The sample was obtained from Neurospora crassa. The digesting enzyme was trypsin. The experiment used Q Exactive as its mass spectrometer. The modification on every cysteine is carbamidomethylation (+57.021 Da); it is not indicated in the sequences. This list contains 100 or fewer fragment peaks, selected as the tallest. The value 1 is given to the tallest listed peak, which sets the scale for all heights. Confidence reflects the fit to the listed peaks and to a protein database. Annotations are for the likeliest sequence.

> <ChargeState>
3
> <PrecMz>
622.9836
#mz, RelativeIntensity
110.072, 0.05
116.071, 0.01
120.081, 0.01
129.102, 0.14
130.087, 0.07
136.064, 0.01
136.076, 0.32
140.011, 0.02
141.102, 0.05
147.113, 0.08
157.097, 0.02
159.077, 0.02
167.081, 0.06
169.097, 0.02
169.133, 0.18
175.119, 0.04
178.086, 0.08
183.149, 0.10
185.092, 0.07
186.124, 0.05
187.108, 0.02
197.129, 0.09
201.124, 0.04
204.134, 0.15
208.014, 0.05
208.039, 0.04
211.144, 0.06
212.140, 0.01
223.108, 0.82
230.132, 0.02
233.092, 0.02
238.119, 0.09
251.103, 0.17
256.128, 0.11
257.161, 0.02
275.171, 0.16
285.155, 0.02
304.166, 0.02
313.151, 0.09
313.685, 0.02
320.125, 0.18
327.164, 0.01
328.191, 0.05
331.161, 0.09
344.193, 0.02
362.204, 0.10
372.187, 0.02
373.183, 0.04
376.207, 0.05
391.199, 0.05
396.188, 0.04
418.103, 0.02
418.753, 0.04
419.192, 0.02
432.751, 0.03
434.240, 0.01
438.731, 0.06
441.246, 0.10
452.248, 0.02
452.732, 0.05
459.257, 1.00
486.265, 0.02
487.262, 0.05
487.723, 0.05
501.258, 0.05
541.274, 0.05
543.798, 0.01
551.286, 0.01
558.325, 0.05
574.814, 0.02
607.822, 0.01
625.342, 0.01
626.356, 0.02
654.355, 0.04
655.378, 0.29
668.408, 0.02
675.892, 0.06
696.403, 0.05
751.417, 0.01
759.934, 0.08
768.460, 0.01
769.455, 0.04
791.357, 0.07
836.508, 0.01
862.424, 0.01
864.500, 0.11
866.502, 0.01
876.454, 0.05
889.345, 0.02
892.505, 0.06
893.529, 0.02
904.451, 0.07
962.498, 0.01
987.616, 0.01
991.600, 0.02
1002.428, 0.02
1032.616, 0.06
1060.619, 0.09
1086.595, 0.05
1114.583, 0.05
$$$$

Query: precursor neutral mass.
(m/z − 1.00728) × 3 = 1865.929 Da.

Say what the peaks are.
y1 +K 147.113
y2 +G 204.134
y3 +A 275.171
y4 +S 362.204
y5 +P 459.257
y5 2+ 230.132
y6 +V 558.325
y7 +P 655.378
y7 2+ 328.191
y8 +L 768.460
y13 2+ 675.892
b2 +SY 251.103
b3 +S(ph) 418.103
b7 889.345
b8 +L 1002.428
y1-H2O 129.102
y1-NH3 130.087
y2-H2O 186.124
y2-NH3 187.108
y3-H2O 257.161
y4-H2O 344.193
y5-H2O 441.246
y15-H3PO4 2+ 759.934
b2-H2O 233.092
b3-H3PO4 320.125
b4-H3PO4 419.192
b7-H3PO4 2+ 396.188
b8-H3PO4 904.451
b8-H3PO4 2+ 452.732
b9-H3PO4 2+ 501.258
b10-H3PO4 1114.583
a2 223.108
int PS-CO 157.097
int SA 159.077
int PS-H2O 167.081
int PV-CO 169.133
int LP-CO 183.149
int PS 185.092
int PV 197.129
int VT 201.124
int LP 211.144
int PSA-H2O 238.119
int PSA 256.128
int PSAG 313.151
int TDR 373.183
int PVPSA 452.248
int TDRL 486.265
imm Y 136.076

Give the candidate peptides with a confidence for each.
SYS(ph)VTDRLPLPVPSAGK [high]

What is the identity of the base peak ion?
m/z 459.257, ion y5, the last 5 residues (PSAGK), charge 1+.

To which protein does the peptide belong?
F-box domain-containing protein (NCU03881, Q7RXG9), residues 104 to 120.